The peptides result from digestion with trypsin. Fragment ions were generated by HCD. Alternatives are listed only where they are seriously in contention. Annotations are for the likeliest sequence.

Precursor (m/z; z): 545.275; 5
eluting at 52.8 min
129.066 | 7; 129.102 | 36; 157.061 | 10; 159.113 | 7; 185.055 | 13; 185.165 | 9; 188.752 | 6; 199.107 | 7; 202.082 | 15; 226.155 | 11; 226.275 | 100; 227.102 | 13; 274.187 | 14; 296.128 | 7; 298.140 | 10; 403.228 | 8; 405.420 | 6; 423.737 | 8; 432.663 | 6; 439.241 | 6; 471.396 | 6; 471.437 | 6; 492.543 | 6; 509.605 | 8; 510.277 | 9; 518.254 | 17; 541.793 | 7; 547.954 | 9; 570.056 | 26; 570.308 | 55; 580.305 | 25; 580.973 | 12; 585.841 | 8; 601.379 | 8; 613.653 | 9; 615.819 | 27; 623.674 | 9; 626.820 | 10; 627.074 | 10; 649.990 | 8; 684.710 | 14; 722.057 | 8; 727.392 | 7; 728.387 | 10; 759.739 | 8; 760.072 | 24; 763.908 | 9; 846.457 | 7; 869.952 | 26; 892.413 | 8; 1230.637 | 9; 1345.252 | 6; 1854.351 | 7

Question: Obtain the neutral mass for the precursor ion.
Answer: Take the m/z, subtract 1.00728, multiply what remains by 5, and you get 2721.339 Da.

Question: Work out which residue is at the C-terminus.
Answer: R, that is, arginine.

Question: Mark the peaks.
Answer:
y2 +VR: 274.187
y3 +E: 403.228
y4 +D: 518.254
y7 +SLK: 846.457
y7++: 423.737
y11: 1230.637
y11++: 615.819
y13++ +PK: 728.387
y14++ +A: 763.908
y14+++: 509.605
y15+++ +D: 547.954
y16++ +P: 869.952
y16+++: 580.305
y20+++: 727.392
y21+++ +P: 759.739
b2 +SN: 202.082
b2-NH3: 185.055
PEA internal: 298.140

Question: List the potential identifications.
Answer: SNEDPEALKPDAPKPTADSLKDEVR - 0.99

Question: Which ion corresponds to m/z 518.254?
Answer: The ion observed at m/z 518.254 is y4. It represents the last 4 residues (DEVR), charge 1+.